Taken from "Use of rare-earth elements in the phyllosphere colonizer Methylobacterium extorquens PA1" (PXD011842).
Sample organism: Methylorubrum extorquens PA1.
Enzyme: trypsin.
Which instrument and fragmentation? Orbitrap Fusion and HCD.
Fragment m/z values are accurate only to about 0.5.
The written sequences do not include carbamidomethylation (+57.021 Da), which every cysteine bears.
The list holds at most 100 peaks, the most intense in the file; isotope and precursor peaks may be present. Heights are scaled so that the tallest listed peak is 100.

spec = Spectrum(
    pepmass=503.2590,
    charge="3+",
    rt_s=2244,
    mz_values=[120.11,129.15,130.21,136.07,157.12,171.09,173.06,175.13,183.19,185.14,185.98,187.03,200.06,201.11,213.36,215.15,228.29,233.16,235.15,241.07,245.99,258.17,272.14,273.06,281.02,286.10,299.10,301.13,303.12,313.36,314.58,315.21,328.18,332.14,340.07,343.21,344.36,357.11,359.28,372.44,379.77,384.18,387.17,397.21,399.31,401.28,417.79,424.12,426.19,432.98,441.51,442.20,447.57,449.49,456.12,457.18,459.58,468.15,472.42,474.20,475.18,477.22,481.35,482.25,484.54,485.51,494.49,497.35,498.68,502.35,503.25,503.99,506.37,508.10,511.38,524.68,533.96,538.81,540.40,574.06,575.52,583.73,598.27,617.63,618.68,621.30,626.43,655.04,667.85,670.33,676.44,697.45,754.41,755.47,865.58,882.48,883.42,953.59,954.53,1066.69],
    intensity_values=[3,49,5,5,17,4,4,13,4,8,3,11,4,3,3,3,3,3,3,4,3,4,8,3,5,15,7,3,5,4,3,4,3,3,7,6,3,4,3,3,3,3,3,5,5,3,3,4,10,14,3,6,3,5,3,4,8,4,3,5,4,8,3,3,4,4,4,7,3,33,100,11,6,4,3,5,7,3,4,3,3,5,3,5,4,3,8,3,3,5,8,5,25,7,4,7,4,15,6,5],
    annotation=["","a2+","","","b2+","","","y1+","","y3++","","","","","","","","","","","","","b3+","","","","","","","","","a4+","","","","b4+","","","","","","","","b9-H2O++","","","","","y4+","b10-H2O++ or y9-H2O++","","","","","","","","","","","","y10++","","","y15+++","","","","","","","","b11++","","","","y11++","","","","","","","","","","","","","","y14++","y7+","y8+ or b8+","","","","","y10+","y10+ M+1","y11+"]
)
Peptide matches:
1) GVDAVIAQGAEAGGHR [0.99]
Chemical formula: C62H102N22O22
Theoretical neutral mass: 1506.7539 Da
Error: +0.8 ppm
Share of listed intensity explained: 32%
Backbone bonds with an ion: 11 of 15
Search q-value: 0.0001
Measured neutral mass: 1506.755 Da